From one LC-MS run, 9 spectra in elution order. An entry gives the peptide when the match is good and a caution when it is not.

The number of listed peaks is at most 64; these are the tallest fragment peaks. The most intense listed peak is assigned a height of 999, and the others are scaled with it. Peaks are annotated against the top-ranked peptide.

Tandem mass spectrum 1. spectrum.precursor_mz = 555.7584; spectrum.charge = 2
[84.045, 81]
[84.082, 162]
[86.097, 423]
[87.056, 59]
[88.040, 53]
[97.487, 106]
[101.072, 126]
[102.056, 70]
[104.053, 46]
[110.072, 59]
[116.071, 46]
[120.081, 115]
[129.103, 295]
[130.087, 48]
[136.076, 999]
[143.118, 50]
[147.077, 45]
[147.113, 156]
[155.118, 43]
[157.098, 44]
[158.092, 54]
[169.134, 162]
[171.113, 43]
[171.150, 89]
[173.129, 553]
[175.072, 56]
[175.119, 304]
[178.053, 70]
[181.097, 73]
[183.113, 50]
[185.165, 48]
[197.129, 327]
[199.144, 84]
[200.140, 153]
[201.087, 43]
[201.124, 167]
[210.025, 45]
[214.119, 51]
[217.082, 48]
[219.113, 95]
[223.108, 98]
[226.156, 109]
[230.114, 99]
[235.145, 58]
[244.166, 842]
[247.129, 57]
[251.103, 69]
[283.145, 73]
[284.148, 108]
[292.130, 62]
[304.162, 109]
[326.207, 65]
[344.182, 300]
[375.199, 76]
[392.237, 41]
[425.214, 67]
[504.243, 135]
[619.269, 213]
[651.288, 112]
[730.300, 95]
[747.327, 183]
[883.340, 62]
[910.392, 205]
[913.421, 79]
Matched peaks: y1+ at 175.119, y2+ at 304.162, y3+ at 375.199, y4+ at 504.243, y5+ at 619.269, y6+ at 747.327, y7+ at 910.392, b2+ at 201.124, y1-NH3+ at 158.092, y6-NH3+ at 730.300, b2-H2O+ at 183.113, a2+ at 173.129, int(EA) at 201.087, int(YQ) at 292.130, Imm-E-H2O at 84.045, Imm-L/I at 86.097, Imm-D at 88.040, Imm-Q at 101.072, Imm-E at 102.056, Imm-Y at 136.076
Best candidate: SLYQDEAER
Confidence: 99%
Elemental formula: C46H71N13O19
Measured neutral mass: 1109.502 Da
Order not shown by the fragments: S1-L2

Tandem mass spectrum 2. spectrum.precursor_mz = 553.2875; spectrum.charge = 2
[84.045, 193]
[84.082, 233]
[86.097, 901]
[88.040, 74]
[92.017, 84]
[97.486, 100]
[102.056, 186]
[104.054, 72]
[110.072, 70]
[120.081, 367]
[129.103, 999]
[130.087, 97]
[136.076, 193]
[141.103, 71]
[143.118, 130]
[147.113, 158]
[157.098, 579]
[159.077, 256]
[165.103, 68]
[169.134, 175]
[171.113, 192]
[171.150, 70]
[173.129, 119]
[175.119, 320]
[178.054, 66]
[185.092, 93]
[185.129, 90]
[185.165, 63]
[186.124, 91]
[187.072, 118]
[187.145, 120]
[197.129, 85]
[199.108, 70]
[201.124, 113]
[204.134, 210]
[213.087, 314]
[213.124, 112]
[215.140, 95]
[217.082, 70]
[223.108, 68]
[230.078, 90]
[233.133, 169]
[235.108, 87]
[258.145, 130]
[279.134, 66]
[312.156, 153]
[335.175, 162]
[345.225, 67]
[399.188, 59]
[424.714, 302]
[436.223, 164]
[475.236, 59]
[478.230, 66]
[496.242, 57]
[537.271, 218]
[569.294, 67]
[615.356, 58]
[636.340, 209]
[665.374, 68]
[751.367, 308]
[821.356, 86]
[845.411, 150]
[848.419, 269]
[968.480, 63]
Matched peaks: y1+ at 147.113, y2+ at 204.134, y3+ at 335.175, y4+ at 436.223, y5+ at 537.271, y6+ at 636.340, y7+ at 751.367, y8+ at 848.419, y8++ at 424.714, y9++ at 475.236, b2+ at 157.098, b3+ at 258.145, b6+ at 569.294, y1-NH3+ at 130.087, y2-H2O+ at 186.124, a2+ at 129.103, int(PDV) at 312.156, Imm-K-NH3 at 84.082, Imm-D at 88.040, Imm-M at 104.054
Best candidate: GVTPDVTTMGK
Confidence: 90%
Elemental formula: C46H80N12O17S
Measured neutral mass: 1104.560 Da
Order not shown by the fragments: G1-V2

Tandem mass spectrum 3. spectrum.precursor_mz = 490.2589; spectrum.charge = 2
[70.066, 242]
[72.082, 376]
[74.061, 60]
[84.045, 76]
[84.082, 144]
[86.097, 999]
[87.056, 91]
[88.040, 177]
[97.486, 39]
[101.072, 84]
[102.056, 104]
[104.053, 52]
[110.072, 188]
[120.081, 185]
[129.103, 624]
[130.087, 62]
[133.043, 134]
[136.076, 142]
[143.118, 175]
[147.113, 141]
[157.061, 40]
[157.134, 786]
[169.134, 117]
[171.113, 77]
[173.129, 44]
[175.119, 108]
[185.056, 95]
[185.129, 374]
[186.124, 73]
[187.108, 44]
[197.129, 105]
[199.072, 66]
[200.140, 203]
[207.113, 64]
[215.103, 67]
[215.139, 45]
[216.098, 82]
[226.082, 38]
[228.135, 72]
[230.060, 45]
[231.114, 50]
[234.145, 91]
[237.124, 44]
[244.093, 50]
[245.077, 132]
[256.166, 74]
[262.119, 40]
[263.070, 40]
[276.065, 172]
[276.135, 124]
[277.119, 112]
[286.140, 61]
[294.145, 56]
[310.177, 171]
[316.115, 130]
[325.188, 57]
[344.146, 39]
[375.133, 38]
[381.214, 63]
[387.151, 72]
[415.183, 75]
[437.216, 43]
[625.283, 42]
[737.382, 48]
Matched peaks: y2+ at 310.177, y3+ at 381.214, y5+ at 625.283, b2+ at 185.129, b3+ at 256.166, a2+ at 157.134, int(AVD) at 286.140, int(DEA) at 316.115, int(VDE) at 344.146, int(AVDE) at 415.183, Imm-V at 72.082, Imm-E-H2O at 84.045, Imm-K-NH3 at 84.082, Imm-L/I at 86.097, Imm-D at 88.040, Imm-E at 102.056, Imm-Y at 136.076
Best candidate: ALAVDEAKY
Confidence: 50%
Also possible: anything else (prob. 50%)
Measured neutral mass: 978.503 Da

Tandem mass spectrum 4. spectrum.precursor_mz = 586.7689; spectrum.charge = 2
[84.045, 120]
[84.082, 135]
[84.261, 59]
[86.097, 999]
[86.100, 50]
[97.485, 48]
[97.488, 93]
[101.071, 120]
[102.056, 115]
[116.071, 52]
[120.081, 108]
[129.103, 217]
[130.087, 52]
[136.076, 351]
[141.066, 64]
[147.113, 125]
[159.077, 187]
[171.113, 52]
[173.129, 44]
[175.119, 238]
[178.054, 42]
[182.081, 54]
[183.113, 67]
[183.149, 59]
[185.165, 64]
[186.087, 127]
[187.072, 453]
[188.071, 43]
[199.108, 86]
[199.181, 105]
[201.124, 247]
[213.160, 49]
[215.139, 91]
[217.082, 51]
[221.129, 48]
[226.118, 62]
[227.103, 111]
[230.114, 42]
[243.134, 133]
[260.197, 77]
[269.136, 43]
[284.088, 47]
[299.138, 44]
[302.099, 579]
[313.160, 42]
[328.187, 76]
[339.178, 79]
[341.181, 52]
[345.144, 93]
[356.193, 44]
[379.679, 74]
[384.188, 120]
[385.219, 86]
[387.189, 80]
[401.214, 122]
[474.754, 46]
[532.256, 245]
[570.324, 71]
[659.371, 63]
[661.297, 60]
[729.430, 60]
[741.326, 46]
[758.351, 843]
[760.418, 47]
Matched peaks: y1+ at 175.119, y3+ at 401.214, y4+ at 532.256, y5+ at 661.297, y6+ at 758.351, y6++ at 379.679, b2+ at 187.072, b3+ at 302.099, y3-NH3+ at 384.188, y6-NH3+ at 741.326, b3-H2O+ at 284.088, a2+ at 159.077, int(PE-CO) at 199.108, int(PE) at 227.103, Imm-E-H2O at 84.045, Imm-L/I at 86.097, Imm-E at 102.056
Best candidate: GEDIPEMPER
Confidence: 99%
Elemental formula: C48H77N13O19S
Measured neutral mass: 1171.523 Da
Order not shown by the fragments: G1-E2, P8-E9

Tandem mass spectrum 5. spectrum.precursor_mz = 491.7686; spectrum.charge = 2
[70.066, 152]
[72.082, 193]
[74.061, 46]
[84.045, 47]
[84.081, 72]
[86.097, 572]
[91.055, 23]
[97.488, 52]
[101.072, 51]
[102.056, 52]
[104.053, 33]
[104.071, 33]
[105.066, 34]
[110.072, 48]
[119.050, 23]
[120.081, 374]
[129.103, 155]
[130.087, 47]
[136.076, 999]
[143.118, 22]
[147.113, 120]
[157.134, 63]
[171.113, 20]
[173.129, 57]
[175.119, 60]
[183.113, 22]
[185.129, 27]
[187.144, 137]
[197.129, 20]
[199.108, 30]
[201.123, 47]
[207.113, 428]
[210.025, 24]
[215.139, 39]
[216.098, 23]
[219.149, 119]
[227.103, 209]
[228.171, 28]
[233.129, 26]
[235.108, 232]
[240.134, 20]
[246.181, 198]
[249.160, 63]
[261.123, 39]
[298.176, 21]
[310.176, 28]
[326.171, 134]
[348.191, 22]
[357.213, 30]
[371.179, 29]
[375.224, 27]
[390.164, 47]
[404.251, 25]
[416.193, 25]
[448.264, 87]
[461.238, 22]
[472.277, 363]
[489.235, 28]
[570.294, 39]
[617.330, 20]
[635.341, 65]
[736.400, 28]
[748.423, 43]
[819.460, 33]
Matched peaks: y1+ at 147.113, y2+ at 246.181, y3+ at 375.224, y4+ at 472.277, y5+ at 635.341, y6+ at 748.423, y7+ at 819.460, b2+ at 235.108, b3+ at 348.191, y1-H2O+ at 129.103, y1-NH3+ at 130.087, y2-H2O+ at 228.171, y3-H2O+ at 357.213, y5-H2O+ at 617.330, a2+ at 207.113, int(AL-CO) at 157.134, int(AL) at 185.129, int(PE-CO) at 199.108, int(PE) at 227.103, int(YP-CO) at 233.129, int(YP) at 261.123, int(PEV) at 326.171, int(YPE) at 390.164, int(YPEV) at 489.235, Imm-P at 70.066, Imm-V at 72.082, Imm-E-H2O at 84.045, Imm-K-NH3 at 84.081, Imm-L/I at 86.097, Imm-E at 102.056, Imm-Y at 136.076
Best candidate: YALYPEVK
Confidence: 99%
Elemental formula: C48H71N9O13
Measured neutral mass: 981.523 Da
Order not shown by the fragments: none

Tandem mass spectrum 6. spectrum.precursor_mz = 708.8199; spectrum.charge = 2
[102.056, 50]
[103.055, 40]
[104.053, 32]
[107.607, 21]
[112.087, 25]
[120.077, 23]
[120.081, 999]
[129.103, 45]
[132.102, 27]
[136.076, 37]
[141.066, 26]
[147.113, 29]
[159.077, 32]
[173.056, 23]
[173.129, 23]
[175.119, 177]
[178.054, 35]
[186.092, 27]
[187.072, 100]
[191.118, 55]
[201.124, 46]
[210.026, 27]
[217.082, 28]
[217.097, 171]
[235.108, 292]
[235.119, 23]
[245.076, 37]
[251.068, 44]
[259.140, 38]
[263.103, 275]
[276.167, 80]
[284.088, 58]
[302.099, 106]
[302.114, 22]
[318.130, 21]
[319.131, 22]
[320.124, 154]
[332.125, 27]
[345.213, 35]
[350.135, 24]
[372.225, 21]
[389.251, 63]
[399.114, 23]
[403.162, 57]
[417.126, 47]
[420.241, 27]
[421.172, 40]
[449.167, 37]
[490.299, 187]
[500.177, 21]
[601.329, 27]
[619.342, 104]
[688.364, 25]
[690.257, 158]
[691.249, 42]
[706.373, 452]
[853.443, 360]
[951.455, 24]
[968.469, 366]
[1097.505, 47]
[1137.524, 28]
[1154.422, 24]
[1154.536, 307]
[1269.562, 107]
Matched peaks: y1+ at 175.119, y2+ at 276.167, y3+ at 389.251, y4+ at 490.299, y5+ at 619.342, y6+ at 706.373, y7+ at 853.443, y8+ at 968.469, y9+ at 1097.505, y10+ at 1154.536, y11+ at 1269.562, b2+ at 263.103, b3+ at 320.124, b4+ at 449.167, y2-NH3+ at 259.140, y3-NH3+ at 372.225, y5-H2O+ at 601.329, y6-H2O+ at 688.364, b3-H2O+ at 302.114, a2+ at 235.108, a4+ at 421.172, int(GE-CO) at 159.077, int(DG) at 173.056, int(GE) at 187.072, int(SE) at 217.082, int(ED) at 245.076, int(DGE-H2O) at 284.088, int(DGE) at 302.099, int(SET) at 318.130, int(DFS-H2O) at 332.125, int(DFS) at 350.135, int(DGED) at 417.126, Imm-E at 102.056, Imm-R-NH3 at 112.087, Imm-F at 120.081
Best candidate: FDGEDFSETLTR
Confidence: 99%
Elemental formula: C61H89N15O24
Measured neutral mass: 1415.625 Da
Order not shown by the fragments: none

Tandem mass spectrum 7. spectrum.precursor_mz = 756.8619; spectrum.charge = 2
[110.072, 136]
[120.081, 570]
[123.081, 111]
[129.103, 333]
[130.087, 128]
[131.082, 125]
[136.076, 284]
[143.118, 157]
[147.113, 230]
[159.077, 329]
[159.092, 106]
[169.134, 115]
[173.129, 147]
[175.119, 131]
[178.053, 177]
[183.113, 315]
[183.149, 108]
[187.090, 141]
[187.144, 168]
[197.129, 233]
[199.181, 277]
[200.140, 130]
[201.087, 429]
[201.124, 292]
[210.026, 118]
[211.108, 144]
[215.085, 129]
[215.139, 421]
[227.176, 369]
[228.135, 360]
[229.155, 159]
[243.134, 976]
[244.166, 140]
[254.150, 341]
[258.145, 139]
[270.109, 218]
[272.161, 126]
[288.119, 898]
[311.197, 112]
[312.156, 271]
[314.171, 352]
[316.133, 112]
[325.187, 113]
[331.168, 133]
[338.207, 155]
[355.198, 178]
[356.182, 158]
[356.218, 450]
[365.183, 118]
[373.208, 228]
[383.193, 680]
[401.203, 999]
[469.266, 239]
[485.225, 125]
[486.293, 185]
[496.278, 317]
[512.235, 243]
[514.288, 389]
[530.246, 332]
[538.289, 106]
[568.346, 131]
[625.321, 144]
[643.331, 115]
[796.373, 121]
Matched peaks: y1+ at 147.113, y4+ at 538.289, y6+ at 796.373, b2+ at 228.135, y1-H2O+ at 129.103, y1-NH3+ at 130.087, y2-H2O+ at 258.145, b2-NH3+ at 211.108, a2+ at 200.140, Imm-F at 120.081, Imm-Y at 136.076
Best candidate: LNFDQVEEYVEK
Confidence: 60%
Also possible: anything else (prob. 40%)
Measured neutral mass: 1511.709 Da

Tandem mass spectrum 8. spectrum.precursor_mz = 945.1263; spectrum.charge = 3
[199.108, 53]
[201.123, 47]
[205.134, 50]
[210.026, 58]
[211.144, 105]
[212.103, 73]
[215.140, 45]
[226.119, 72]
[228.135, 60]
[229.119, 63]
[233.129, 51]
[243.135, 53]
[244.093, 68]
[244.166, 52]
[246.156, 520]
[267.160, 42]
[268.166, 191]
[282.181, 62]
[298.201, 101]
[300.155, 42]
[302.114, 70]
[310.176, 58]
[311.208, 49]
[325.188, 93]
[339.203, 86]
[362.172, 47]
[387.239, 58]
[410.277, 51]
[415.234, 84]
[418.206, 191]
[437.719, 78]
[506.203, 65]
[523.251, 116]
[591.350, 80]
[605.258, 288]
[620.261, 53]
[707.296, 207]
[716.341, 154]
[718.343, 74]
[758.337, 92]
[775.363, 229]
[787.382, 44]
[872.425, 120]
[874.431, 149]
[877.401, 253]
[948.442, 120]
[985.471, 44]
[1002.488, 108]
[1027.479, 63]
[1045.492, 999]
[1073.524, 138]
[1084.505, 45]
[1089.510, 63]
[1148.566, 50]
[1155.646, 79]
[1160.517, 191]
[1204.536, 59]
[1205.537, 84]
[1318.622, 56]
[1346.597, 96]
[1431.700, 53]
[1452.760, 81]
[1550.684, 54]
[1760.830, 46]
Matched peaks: y2+ at 246.156, y4+ at 418.206, y6+ at 620.261, y7+ at 707.296, y9+ at 877.401, y10+ at 948.442, y11+ at 1045.492, y11++ at 523.251, y12+ at 1160.517, y13+ at 1346.597, y15+ at 1550.684, y17+ at 1760.830, b3+ at 362.172, b5+ at 605.258, b6+ at 718.343, b7+ at 775.363, b8+ at 874.431, b9+ at 1002.488, b10+ at 1073.524, y11-H2O+ at 1027.479, b7-NH3+ at 758.337, b9-NH3+ at 985.471, int(LS) at 201.123, int(PL) at 211.144, int(EL-CO) at 215.140, int(PAG) at 226.119, int(VQ) at 228.135, int(EL) at 243.135, int(NE) at 244.093, int(PLG) at 268.166, int(APL) at 282.181, int(ELG) at 300.155, int(WD) at 302.114, int(APLG) at 339.203, int(PLGF) at 415.234, int(GFWD) at 506.203, int(PLGFWD) at 716.341
Best candidate: AFE[+14.0157]NELGVQAPLGFWDPAGLSSDGDAR
Confidence: 60%
Also possible: anything else (prob. 40%)
Measured neutral mass: 2832.357 Da

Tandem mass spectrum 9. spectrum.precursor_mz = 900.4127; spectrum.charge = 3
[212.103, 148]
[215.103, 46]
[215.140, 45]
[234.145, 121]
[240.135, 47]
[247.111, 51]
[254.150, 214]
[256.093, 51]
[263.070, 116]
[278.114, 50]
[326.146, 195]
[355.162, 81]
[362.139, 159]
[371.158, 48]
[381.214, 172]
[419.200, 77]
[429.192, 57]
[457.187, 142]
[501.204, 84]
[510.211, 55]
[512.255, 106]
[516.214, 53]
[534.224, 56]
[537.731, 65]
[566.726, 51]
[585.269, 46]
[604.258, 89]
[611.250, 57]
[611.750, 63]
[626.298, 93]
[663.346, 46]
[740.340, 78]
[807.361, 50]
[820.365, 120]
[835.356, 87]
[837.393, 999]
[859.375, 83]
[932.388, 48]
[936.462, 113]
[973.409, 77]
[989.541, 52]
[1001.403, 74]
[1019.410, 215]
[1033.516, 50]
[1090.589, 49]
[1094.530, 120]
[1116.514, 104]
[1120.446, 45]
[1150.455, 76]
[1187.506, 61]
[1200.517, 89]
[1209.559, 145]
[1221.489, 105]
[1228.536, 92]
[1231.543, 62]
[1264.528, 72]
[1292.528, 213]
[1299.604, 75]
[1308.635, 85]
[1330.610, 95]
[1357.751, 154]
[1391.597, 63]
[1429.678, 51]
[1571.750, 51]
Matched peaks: y2+ at 234.145, y3+ at 381.214, y4+ at 512.255, y5+ at 626.298, y6+ at 740.340, y7+ at 837.393, y8+ at 936.462, y10+ at 1094.530, y11+ at 1209.559, y12+ at 1308.635, b4+ at 419.200, b8+ at 932.388, b9+ at 1019.410, b10+ at 1150.455, b11+ at 1221.489, b12+ at 1292.528, b13+ at 1391.597, y7-NH3+ at 820.365, b3-H2O+ at 254.150, b9-H2O+ at 1001.403, b12-CH4SO+ at 1228.536, a12+ at 1264.528, int(PN) at 212.103, int(VD) at 215.103, int(VM[+15.9949]) at 247.111, int(YN) at 278.114, int(PNN) at 326.146, int(PNNM) at 457.187, int(PNNMF) at 604.258
Best candidate: ATVM[+15.9949]DVYNSMAAVVDGTVPNNMFSK with a sodium ion in place of a proton (+21.982 Da) (unlocalised)
Confidence: 90%
Measured neutral mass: 2698.216 Da

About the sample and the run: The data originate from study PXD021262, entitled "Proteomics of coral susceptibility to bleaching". Sample conditions: organism: Montipora capitata; material: coral tissue and skeletal matrix. Enzymatic digestion was performed using trypsin. Note that the data were acquired on Q Exactive with HCD fragmentation.